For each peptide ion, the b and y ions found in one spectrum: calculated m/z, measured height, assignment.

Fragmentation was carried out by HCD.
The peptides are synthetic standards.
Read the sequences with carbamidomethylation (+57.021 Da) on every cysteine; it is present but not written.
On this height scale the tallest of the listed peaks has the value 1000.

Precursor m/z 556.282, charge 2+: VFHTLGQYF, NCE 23
166.09,685 "y1"
247.14,10 "b2"
329.15,631 "y2"
384.20,51 "b3"
392.21,111 "b7(2+)"
457.21,12 "y3"
473.74,322 "b8(2+)"
485.25,36 "b4"
514.23,20 "y4"
598.33,107 "b5"
655.36,66 "b6"
728.36,16 "y6"
783.41,1000 "b7"
865.42,24 "y7"
946.48,748 "b8"
1012.49,20 "y8"

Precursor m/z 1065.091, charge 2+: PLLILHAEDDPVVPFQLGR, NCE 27
175.12,100 "y1"
211.14,169 "b2"
324.23,496 "b3"
345.22,103 "y3"
437.31,448 "b4"
550.40,238 "b5"
687.46,376 "b6"
717.40,1000 "y6"
758.49,285 "b7"
790.40,296 "y14(2+)"
816.47,154 "y7"
1002.56,276 "b9"
1012.59,958 "y9"
1117.59,617 "b10"
1127.62,271 "y10"
1371.69,289 "y12"
1412.78,359 "b13"
1442.73,445 "y13"
1579.79,365 "y14"
1692.87,135 "y15"

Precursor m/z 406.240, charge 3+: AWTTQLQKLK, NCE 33
147.11,807 "y1"
258.12,604 "b2"
260.20,372 "y2"
315.22,34 "y5(2+)"
379.25,156 "y6(2+)"
388.29,503 "y3"
429.77,380 "y7(2+)"
480.30,464 "y8(2+)"
516.35,486 "y4"
573.34,47 "y9(2+)"
629.43,1000 "y5"
757.49,577 "y6"
858.54,324 "y7"
959.59,171 "y8"

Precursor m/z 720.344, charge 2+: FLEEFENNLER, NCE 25
175.12,156 "y1"
261.16,1000 "b2"
304.16,195 "y2"
387.69,7 "y6(2+)"
390.20,354 "b3"
417.25,115 "y3"
461.22,84 "y7(2+)"
519.24,255 "b4"
525.75,18 "y8(2+)"
531.29,148 "y4"
590.27,156 "y9(2+)"
645.33,398 "y5"
646.81,109 "y10(2+)"
666.31,73 "b5"
774.37,518 "y6"
795.36,39 "b6"
909.40,12 "b7"
921.44,660 "y7"
1023.44,9 "b8"
1050.49,548 "y8"
1136.53,16 "b9"
1179.53,942 "y9"
1265.57,10 "b10"
1292.61,52 "y10"

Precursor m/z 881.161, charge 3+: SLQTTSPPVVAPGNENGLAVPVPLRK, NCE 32
147.11,3 "y1"
201.12,158 "b2"
303.21,12 "y2"
329.18,141 "b3"
355.24,30 "y6(2+)"
404.77,10 "y7(2+)"
416.30,3 "y3"
430.23,75 "b4"
440.29,4 "y8(2+)"
513.35,161 "y4"
525.35,4 "y10(2+)"
531.28,14 "b5"
612.42,13 "y5"
618.31,18 "b6"
703.91,4 "y13(2+)"
709.47,498 "y6"
732.42,11 "y14(2+)"
780.95,218 "y15(2+)"
808.54,88 "y7"
816.47,114 "y16(2+)"
866.00,35 "y17(2+)"
879.58,119 "y8"
911.48,5 "b9"
915.53,10 "y18(2+)"
964.06,97 "y19(2+)"
992.66,10 "y9"
1010.55,6 "b10"
1012.59,1000 "y20(2+)"
1049.68,40 "y10"
1056.10,83 "y21(2+)"
1081.59,4 "b11"
1106.63,34 "y22(2+)"
1157.15,47 "y23(2+)"
1163.73,45 "y11"
1221.18,6 "y24(2+)"
1292.77,20 "y12"
1406.81,8 "y13"
1463.83,28 "y14"
1560.89,376 "y15"
1631.92,131 "y16"
1730.99,46 "y17"
1830.06,10 "y18"
1927.11,22 "y19"

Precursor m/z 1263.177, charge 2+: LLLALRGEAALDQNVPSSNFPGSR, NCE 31
175.12,186 "y1"
227.18,72 "b2"
411.30,68 "b4"
416.23,290 "y4"
563.29,89 "y5"
680.48,201 "b6"
866.55,184 "b8"
948.45,327 "y9"
1047.52,113 "y10"
1236.73,1000 "b12"
1289.62,781 "y12"
1577.90,174 "b15"

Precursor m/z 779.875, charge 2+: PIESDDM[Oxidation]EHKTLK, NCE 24
147.11,79 "y1"
211.14,283 "b2"
260.20,76 "y2"
340.19,358 "b3"
361.24,385 "y3"
427.22,81 "b4"
489.34,118 "y4"
542.25,299 "b5"
610.28,106 "y10(2+)"
626.40,104 "y5"
650.28,254 "b11(2+)"
657.27,288 "b6"
674.81,703 "y11(2+)"
706.82,1000 "b12(2+)"
731.35,353 "y12(2+)"
902.48,193 "y7"
1017.50,216 "y8"
1070.41,179 "b9"
1132.53,144 "y9"
1198.50,274 "b10"
1219.56,335 "y10"
1348.60,379 "y11"

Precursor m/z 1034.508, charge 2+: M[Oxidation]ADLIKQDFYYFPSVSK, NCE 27
147.11,33 "y1"
219.08,117 "b2"
234.14,215 "y2"
333.21,73 "y3"
334.11,266 "b3"
420.25,75 "y4"
447.19,389 "b4"
466.23,8 "b8(2+)"
517.30,1000 "y5"
539.77,10 "b9(2+)"
560.27,213 "b5"
621.30,34 "b10(2+)"
664.37,288 "y6"
688.37,26 "b6"
702.83,60 "b11(2+)"
754.87,87 "y12(2+)"
776.36,26 "b12(2+)"
811.42,39 "y13(2+)"
816.43,71 "b7"
827.43,143 "y7"
867.96,88 "y14(2+)"
925.47,65 "y15(2+)"
931.46,82 "b8"
960.99,17 "y16(2+)"
990.49,101 "y8"
1078.52,54 "b9"
1137.56,126 "y9"
1241.59,72 "b10"
1252.59,140 "y10"
1380.65,258 "y11"
1404.65,112 "b11"
1508.74,353 "y12"
1551.72,188 "b12"
1621.83,80 "y13"
1648.77,8 "b13"
1734.91,17 "y14"
1834.87,22 "b15"
1849.94,13 "y15"
1921.90,12 "b16"

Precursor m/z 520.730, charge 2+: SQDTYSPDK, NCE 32
147.11,239 "y1"
216.10,397 "b2"
262.14,131 "y2"
331.12,62 "b3"
359.19,543 "y3"
446.22,337 "y4"
609.29,147 "y5"
710.34,261 "y6"
825.36,1000 "y7"

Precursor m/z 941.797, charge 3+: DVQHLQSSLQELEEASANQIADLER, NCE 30
175.12,347 "y1"
304.16,280 "y2"
417.25,397 "y3"
480.22,157 "b4"
532.27,381 "y4"
568.79,168 "b10(2+)"
593.30,214 "b5"
594.30,49 "y11(2+)"
603.31,743 "y5"
633.31,517 "b11(2+)"
689.85,210 "b12(2+)"
716.39,554 "y6"
721.36,306 "b6"
754.37,149 "b13(2+)"
808.39,240 "b7"
818.89,55 "b14(2+)"
844.45,236 "y7"
854.41,56 "b15(2+)"
895.43,222 "b8"
933.45,44 "b17(2+)"
958.50,854 "y8"
1008.50,253 "y18(2+)"
1008.51,253 "b9"
1029.53,546 "y9"
1116.56,1000 "y10"
1136.57,344 "b10"
1187.60,422 "y11"
1265.61,464 "b11"
1316.64,258 "y12"
1378.70,171 "b12"
1445.69,160 "y13"
1558.77,49 "y14"